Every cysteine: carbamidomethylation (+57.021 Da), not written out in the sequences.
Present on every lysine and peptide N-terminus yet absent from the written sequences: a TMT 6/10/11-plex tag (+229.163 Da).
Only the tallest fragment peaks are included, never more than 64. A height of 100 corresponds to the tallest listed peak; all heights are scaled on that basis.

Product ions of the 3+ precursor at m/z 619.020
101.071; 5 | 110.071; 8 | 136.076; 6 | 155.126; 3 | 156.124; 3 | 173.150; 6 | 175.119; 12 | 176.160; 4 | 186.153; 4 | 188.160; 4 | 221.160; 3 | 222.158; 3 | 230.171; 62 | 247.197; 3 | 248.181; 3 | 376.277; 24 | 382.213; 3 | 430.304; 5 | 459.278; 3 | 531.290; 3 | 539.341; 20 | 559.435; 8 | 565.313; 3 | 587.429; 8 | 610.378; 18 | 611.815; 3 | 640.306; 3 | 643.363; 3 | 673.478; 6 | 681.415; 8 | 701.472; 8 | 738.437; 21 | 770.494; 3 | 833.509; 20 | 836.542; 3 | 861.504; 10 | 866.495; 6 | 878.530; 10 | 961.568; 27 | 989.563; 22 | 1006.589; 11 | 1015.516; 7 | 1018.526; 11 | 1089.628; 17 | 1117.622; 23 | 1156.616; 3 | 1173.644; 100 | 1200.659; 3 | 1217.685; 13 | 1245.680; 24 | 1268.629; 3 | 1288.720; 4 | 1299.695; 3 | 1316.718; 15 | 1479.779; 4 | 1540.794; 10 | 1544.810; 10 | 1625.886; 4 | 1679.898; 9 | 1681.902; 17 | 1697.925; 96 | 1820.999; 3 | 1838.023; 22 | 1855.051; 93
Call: KNCQQGAAYK
Confidence in the match: 99%
Modified residues: only the fixed ones
Explained intensity: 54%
Bonds covered: 9 of 9
Protein match: Lysine-specific demethylase 3A (KDM3A, Q9Y4C1)
Position in protein: 693-702
Order taken from the database: none
Ion assignments: 376.28 y1; 539.34 y2; 610.38 y3; 681.42 y4; 738.44 y5; 866.50 y6; 1268.63 y9; 587.43 b1; 701.47 b2; 861.50 b3; 989.56 b4; 1117.62 b5; 1245.68 b7; 1316.72 b8; 1479.78 b9; 1299.70 b8-NH3; 559.44 a1; 673.48 a2; 833.51 a3; 961.57 a4; 1089.63 a5; 1217.69 a7; 1288.72 a8; 1855.05 p; 101.07 imm Q; 136.08 imm Y; 230.17 cleaved tag

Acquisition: Sample origin: Homo sapiens. The sample: strain: iPSC line with NKX2-1 GFP and SFTPC tdTomato reporters; material: iPSC-derived alveolar epithelial type 2 cells; genotype: doxycycline-inducible KRAS G12D in AAVS1; extract: whole proteome; tmt mix: doxycycline vs vehicle. Digestion was done with trypsin. Data acquired on Q Exactive HF-X. Multiply charged fragments may be listed at their singly charged m/z, since the data were charge-deconvoluted.